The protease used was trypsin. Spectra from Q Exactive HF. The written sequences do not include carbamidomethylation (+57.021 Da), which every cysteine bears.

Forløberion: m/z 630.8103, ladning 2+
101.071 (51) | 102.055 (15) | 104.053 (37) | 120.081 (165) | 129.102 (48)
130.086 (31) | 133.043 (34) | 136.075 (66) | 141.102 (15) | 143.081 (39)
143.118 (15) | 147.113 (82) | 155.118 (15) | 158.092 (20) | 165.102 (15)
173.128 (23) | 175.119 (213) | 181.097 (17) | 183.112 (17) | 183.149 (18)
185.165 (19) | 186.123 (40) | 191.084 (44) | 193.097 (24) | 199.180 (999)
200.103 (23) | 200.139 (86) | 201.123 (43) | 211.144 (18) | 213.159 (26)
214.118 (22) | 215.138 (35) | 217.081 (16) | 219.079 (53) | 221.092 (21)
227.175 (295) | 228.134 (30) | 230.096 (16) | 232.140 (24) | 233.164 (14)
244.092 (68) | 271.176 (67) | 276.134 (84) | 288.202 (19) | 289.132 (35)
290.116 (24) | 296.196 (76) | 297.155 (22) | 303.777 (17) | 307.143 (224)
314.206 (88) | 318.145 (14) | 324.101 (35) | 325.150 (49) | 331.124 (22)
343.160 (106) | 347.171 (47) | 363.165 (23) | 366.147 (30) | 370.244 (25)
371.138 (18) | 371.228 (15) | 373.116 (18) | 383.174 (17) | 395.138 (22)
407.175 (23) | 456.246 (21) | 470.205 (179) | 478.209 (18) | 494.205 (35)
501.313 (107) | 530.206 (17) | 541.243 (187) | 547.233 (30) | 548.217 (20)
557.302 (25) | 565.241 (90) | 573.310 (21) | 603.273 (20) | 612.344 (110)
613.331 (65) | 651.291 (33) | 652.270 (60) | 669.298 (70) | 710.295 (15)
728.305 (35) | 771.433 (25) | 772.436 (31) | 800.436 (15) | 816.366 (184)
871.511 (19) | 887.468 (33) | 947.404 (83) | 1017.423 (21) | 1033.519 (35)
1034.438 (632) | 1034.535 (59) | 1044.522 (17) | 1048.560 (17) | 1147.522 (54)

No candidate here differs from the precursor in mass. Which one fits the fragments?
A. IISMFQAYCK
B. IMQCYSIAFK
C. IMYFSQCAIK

Choice A, IISMFQAYCK. b and y ions with a match: 11 for A, 2 for B and 2 for C.

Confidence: very strong, 99%
Peak assignments: y1 = 147.113, y2 = 307.143, y3 = 470.205, y4 = 541.243, y5 = 669.298, y6 = 816.366, y7 = 947.404, y8 = 1034.438, y9 = 1147.522, b2 = 227.175, b3 = 314.206, y1-H2O = 129.102, y1-NH3 = 130.086, y2-H2O = 289.132, y2-NH3 = 290.116, y5-NH3 = 652.270, y8-NH3 = 1017.423, b3-H2O = 296.196, a2 = 199.180, internal IS-CO = 173.128, internal IS-H2O = 183.112, internal SM-CO = 191.084, internal QA = 200.103, internal IS = 201.123, internal SM = 219.079, internal FQ = 276.134, internal YC = 324.101, internal FQA = 347.171, internal QAY = 363.165, internal SMF = 366.147, internal AYC = 395.138, internal MFQ = 407.175, internal MFQA = 478.209, internal SMFQ = 494.205, imm Q = 101.071, imm M = 104.053, imm F = 120.081, imm C(cam) = 133.043, imm Y = 136.075